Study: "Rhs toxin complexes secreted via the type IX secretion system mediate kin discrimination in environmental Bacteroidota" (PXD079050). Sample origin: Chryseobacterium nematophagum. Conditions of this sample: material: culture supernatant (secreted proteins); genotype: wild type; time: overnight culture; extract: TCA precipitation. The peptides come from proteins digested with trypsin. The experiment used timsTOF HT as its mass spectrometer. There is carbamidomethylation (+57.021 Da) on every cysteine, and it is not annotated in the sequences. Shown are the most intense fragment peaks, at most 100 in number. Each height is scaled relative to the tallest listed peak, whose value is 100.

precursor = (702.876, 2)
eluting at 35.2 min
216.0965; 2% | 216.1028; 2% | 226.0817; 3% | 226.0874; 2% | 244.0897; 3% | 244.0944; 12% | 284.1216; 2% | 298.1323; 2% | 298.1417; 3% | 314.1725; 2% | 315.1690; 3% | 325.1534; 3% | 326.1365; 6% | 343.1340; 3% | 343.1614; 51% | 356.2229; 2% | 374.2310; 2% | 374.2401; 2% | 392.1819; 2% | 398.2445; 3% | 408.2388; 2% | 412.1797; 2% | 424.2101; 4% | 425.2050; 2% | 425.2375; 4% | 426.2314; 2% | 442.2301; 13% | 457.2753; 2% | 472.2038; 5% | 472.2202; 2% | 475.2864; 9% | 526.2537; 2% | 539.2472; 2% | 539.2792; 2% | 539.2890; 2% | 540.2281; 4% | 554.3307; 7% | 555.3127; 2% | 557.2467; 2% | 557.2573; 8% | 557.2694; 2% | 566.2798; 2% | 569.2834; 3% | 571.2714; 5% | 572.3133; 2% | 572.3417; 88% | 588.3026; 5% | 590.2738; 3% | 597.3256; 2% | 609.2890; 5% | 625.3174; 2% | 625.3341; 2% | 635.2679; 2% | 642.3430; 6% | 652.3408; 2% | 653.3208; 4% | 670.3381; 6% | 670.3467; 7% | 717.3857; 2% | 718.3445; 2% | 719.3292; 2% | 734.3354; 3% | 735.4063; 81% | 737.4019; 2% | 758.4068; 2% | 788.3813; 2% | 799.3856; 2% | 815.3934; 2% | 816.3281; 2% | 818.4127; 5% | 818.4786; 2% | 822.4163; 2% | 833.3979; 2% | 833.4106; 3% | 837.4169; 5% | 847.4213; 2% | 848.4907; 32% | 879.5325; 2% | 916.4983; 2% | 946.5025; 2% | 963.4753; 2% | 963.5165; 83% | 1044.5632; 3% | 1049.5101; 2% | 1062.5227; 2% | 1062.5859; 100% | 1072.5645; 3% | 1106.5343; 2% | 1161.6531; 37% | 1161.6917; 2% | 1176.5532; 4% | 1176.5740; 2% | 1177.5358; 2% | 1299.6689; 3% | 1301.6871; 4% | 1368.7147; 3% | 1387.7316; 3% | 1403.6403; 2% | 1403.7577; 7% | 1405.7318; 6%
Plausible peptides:
1) NEVVDIYPTQVK (prob. 99%)
Formula: C63H101N15O21
Calculated monoisotopic mass: 1403.7296 Da
Share of listed intensity explained: 75%
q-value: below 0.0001
From protein: T9SS C-terminal target domain-containing protein (D1632_17690, A0A3M7L7F5)
Protein positions: 200-211
Order not shown by the fragments: N1-E2, Q10-K12
Fragment annotation: {"216.0965": "a2", "226.0817": "b2-H2O", "244.0944": "b2", "314.1725": "int. VVD", "315.1690": "a3", "325.1534": "b3-H2O", "326.1365": "b3-NH3", "343.1614": "b3", "374.2401": "y3", "392.1819": "int. DIY", "425.2050": "b4-NH3", "442.2301": "b4", "457.2753": "y4-H2O", "475.2864": "y4", "539.2472": "b5-H2O", "540.2281": "b5-NH3", "554.3307": "y5-H2O", "555.3127": "y5-NH3", "557.2573": "b5", "572.3417": "y5", "642.3430": "a6", "653.3208": "b6-NH3", "670.3381": "b6", "735.4063": "y6", "815.3934": "b7-H2O", "833.3979": "b7", "848.4907": "y7", "963.5165": "y8", "1062.5859": "y9", "1161.6531": "y10"}